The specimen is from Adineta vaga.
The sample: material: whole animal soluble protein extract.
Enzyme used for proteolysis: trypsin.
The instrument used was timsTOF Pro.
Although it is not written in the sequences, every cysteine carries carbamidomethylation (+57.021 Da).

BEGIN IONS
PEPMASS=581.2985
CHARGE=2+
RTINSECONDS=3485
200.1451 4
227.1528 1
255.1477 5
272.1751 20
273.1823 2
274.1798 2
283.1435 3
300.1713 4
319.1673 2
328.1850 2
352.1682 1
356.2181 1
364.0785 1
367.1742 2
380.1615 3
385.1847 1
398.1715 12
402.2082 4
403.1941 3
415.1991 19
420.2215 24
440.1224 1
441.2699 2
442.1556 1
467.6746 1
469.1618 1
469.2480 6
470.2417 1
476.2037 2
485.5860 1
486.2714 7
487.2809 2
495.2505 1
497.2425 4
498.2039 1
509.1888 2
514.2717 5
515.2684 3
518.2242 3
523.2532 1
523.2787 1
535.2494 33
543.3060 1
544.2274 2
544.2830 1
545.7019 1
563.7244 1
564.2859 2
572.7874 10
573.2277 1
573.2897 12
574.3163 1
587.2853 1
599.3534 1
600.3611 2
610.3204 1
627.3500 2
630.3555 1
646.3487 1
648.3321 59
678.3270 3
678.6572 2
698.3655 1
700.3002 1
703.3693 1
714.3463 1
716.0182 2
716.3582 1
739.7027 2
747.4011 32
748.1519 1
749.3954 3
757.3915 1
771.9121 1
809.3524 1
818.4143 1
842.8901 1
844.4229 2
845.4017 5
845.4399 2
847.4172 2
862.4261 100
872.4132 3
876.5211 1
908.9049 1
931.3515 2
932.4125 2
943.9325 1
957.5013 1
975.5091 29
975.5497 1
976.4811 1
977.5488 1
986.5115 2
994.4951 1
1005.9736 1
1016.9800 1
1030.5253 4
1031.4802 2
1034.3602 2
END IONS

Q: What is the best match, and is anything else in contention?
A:
1. WIDVIDTSGR	99%

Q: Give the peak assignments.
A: 420.2215: y4, 535.2494: y5, 648.3321: y6, 747.4011: y7, 862.4261: y8, 975.5091: y9, 300.1713: b2, 415.1991: b3, 514.2717: b4, 627.3500: b5, 402.2082: y4-H2O, 403.1941: y4-NH3, 518.2242: y5-NH3, 844.4229: y8-H2O, 845.4017: y8-NH3, 957.5013: y9-H2O, 272.1751: a2, 486.2714: a4, 599.3534: a5, 572.7874: precursor-NH3 2+, 328.1850: internal-IDV, 441.2699: internal-IDVI, 573.2897: precursor-NH3 2+ iso1

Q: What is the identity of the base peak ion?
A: The peak at m/z 862.4261 is assigned to y8, which represents the last 8 residues (DVIDTSGR), charge 1+.

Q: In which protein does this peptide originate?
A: Uncharacterized protein (EDS130_LOCUS5996, A0A814ILU9, Adineta ricciae), residues 193 to 202; number of other genes with the same peptide: 1.

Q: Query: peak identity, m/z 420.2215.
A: The annotation at m/z 420.2215 is y4, which stands for the last 4 residues (TSGR), charge 1+.